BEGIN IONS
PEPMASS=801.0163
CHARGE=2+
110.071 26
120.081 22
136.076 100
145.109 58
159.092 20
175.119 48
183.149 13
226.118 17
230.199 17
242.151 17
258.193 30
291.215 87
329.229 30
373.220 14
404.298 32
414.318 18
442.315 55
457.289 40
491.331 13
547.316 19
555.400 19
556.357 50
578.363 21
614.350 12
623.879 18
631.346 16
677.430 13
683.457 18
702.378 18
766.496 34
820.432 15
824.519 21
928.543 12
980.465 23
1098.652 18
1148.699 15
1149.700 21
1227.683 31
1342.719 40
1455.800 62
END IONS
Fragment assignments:
- 291.215: y(1) +K[+144.1021]
- 404.298: y(2) +I
- 491.331: y(3) +S
- 578.363: y(4) +S
- 677.430: y(5) +V
- 258.193: b(1) +[+144.1021]-L
- 329.229: b(2) +A
- 442.315: b(3) +L
- 555.400: b(4) +I
- 683.457: b(5) +Q
- 230.199: a(1)
- 414.318: a(3)
- 145.109: tag ion
Peptide: [+144.1021]-LALIQLQVSSIK[+144.1021]
Match probability: 0.99
Theoretical neutral mass: 1600.0167 Da | Error: +0.8 ppm | Share of listed intensity explained: 36% | Cleavages seen: 10 of 11 | Protein match: Omega-amidase NIT2 (Nit2, Q9JHW2) | Organism: Mus musculus | Residues whose order the peaks leave open: L6-Q7

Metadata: Sample from Mus musculus. The sample: material: sperm; itraq mix: Cmtm4 knockout and wild type. Protease: trypsin. Instrument of acquisition: Q Exactive.